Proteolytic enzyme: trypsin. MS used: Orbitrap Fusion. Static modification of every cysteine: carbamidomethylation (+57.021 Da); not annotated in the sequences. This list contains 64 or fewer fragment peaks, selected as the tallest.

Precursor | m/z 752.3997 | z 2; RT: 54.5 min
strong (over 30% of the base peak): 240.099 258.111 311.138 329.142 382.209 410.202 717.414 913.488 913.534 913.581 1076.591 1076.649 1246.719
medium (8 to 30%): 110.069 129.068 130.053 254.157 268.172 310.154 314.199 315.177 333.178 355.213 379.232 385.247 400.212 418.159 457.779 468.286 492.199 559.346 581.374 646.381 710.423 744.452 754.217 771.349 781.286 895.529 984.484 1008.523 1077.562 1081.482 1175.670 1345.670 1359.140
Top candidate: EQAVYPVASLIEGK - high, 99%
Molecular formula: C68H110N16O22
Monoisotopic mass: 1502.7981 Da
Share of listed intensity explained: 57%
Bond coverage: 8 of 13
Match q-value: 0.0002
Order not shown by the fragments: E1-Q2, P6-V7, E12-K14
Annotation:
333.178	y(3)
559.346	y(5)
646.381	y(6)
717.414	y(7)
913.534	y(9)
1076.591	y(10)
1175.670	y(11)
1246.719	y(12)
258.111	b(2)
329.142	b(3)
895.529	y(9)-H2O
240.099	b(2)-H2O
311.138	b(3)-H2O
410.202	b(4)-H2O
385.247	internal ASLI
468.286	internal PVASL